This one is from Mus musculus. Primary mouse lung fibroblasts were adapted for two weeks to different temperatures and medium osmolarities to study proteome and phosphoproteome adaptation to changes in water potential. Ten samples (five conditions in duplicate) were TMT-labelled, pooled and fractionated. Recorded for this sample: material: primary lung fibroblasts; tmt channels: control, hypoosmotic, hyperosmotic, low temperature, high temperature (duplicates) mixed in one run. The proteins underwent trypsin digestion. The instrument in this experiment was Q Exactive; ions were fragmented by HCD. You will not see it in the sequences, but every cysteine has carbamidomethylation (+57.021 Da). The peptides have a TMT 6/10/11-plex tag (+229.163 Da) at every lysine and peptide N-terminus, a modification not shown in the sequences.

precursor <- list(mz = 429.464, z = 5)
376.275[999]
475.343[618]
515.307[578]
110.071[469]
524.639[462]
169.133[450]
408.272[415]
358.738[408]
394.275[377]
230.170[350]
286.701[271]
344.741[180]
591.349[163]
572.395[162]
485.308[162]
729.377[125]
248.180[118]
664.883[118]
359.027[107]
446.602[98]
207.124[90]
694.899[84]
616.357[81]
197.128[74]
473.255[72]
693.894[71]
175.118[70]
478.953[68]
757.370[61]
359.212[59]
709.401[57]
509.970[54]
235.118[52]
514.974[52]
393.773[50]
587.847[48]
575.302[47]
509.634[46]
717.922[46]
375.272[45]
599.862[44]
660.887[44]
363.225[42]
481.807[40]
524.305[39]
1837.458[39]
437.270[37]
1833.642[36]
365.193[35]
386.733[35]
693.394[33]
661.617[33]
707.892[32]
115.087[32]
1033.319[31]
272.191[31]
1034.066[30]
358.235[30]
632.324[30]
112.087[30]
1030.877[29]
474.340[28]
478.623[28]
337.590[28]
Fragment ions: y1+ +K 376.275, y2+ +V 475.343, y3+ +P 572.395, y3++ 286.701, y6++ +RPH 481.807, y8++ +PD 587.847, y9++ +G 616.357, y10++ +P 664.883, b1+ +E 359.212, b2++ +K 358.738, b3++ +V 408.272, b5++ +PG 485.308, b7++ +PD 591.349, b8+++ +R 446.602, b9++ +P 717.922, b9+++ 478.953, b10+++ +H 524.639, b8-NH3++ 660.887, internal VP-CO 169.133, internal VP 197.128, internal PH-CO 207.124, internal PH 235.118, imm(H) 110.071, imm(R-NH3) 112.087, tag ion 230.170
Best hit: EKVPGPDRPHPVK - 0.99
Modifications: only the fixed ones
Formula: C89[13C]12H166N23[15N]3O24
Calculated monoisotopic mass: 2142.2882 Da
Bond coverage: 11 of 12
Measured neutral mass: 2142.284 Da
Residues whose order the peaks leave open: P6-D7